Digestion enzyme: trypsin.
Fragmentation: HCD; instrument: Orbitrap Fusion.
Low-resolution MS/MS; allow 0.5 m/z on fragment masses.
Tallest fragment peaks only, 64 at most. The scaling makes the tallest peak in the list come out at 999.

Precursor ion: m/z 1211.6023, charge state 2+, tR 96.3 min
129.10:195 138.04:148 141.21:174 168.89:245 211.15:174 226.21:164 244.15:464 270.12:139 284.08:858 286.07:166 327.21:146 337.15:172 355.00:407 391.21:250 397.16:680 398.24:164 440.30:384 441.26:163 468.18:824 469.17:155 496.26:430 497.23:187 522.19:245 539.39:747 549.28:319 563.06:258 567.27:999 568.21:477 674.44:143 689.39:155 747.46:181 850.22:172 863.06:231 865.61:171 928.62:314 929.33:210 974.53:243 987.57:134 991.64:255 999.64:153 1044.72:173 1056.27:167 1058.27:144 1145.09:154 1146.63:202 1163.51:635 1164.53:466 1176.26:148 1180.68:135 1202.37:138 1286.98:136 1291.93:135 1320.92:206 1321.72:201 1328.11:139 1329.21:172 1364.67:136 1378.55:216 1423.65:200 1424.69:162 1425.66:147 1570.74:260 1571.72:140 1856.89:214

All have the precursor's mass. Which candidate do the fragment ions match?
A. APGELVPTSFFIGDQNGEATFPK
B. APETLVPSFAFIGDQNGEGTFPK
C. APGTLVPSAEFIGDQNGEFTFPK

Choose A, APGELVPTSFFIGDQNGEATFPK. b and y ion matches: 17 for A, 5 for B and 10 for C.

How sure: confident, 99%
Labelled peaks: 129.10 = y1-H2O+; 141.21 = a2+; 226.21 = b3+ or y2-H2O+; 244.15 = y2+; 327.21 = a4+; 337.15 = b4-H2O+; 355.00 = b4+; 391.21 = y3+; 440.30 = a5+; 468.18 = b5+; 469.17 = b5+ isotope; 549.28 = b6-H2O+; 567.27 = b6+; 568.21 = b6+ isotope; 747.46 = b8-H2O+; 928.62 = y17++; 991.64 = y9+; 999.64 = b10+; 1146.63 = b11+; 1163.51 = y11+; 1164.53 = y11+ isotope; 1176.26 = y22++; 1202.37 = p-H2O++; 1423.65 = y13+; 1424.69 = y13+ isotope; 1570.74 = y14+; 1571.72 = y14+ isotope